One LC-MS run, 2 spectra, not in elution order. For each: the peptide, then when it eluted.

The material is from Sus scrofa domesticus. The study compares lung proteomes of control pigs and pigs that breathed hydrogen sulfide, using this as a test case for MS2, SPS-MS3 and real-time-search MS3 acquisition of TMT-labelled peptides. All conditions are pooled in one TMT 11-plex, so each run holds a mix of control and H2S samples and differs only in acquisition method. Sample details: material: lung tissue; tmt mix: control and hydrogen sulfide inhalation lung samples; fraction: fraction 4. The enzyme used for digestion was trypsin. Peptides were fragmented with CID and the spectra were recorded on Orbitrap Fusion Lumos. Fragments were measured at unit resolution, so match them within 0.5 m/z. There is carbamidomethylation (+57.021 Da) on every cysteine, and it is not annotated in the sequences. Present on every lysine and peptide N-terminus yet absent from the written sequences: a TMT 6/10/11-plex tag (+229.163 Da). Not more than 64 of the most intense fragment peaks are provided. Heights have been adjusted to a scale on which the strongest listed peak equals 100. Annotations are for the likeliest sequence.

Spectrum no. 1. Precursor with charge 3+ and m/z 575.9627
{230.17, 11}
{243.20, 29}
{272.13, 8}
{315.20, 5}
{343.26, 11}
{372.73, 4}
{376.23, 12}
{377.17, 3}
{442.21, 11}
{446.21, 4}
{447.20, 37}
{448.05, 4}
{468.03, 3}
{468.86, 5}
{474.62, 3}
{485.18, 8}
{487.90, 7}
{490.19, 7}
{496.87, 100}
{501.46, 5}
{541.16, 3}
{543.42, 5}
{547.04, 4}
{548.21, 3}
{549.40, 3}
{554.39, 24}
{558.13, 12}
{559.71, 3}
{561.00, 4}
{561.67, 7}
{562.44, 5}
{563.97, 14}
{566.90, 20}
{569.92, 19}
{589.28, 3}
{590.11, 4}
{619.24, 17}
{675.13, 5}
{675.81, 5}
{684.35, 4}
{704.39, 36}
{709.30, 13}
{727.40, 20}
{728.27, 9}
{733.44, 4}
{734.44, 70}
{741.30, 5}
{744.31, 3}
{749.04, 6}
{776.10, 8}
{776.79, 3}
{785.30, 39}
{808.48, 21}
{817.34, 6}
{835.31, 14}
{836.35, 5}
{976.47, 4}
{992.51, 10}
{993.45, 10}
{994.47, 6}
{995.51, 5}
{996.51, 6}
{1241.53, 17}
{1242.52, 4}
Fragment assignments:
- y2, 272.13
- y4, 485.18
- y6³⁺, 230.17
- y7, 744.31
- y7²⁺, 372.73
- y8²⁺, 446.21
- y9, 992.51
- y9²⁺, 496.87
- y10²⁺, 554.39
- b2, 490.19
- b3, 619.24
- b4, 734.44
- b5, 835.31
- b8²⁺, 563.97
- b9, 1241.53
- b12²⁺, 776.10
- b5-H2O, 817.34
- precursor-H2O³⁺, 569.92
- b5 M+1, 836.35
- b9 M+1, 1242.52
Candidates: {"FLEDTFGSDGRPR": "very strong"}
Retention time: 53.2 min

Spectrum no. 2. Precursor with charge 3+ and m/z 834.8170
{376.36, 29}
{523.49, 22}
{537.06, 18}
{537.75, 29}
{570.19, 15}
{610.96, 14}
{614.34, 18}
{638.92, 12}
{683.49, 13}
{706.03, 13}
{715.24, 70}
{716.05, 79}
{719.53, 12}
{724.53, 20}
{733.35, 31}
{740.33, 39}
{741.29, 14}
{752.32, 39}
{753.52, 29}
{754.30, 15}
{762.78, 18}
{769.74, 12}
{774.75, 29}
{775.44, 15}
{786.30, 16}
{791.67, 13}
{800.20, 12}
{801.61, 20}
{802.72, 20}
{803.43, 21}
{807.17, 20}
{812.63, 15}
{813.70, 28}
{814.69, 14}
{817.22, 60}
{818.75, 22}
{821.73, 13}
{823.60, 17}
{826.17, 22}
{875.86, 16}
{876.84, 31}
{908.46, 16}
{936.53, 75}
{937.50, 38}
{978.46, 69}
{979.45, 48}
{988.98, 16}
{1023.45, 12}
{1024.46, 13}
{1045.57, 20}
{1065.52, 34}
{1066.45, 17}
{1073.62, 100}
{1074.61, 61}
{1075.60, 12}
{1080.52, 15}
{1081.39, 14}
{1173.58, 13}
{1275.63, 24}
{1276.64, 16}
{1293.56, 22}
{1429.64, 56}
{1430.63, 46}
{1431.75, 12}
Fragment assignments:
- y7, 752.32
- y9, 978.46
- y10, 1065.52
- y12, 1275.63
- y14, 1429.64
- y14²⁺, 715.24
- y20²⁺, 1024.46
- y21²⁺, 1080.52
- b3, 570.19
- b4, 683.49
- b5, 740.33
- b7, 936.53
- b8, 1073.62
- b10²⁺, 614.34
- b12²⁺, 719.53
- b13²⁺, 762.78
- b15²⁺, 875.86
- b17²⁺, 988.98
- a8, 1045.57
- b5 M+1, 741.29
- b7 M+1, 937.50
- y9 M+1, 979.45
- y10 M+1, 1066.45
- b8 M+1, 1074.61
- y12 M+1, 1276.64
- y14 M+1, 1430.63
Candidates: {"IINLGPVHPGPLSPEPQPVGVR": "very strong"}
Retention time: 64.0 min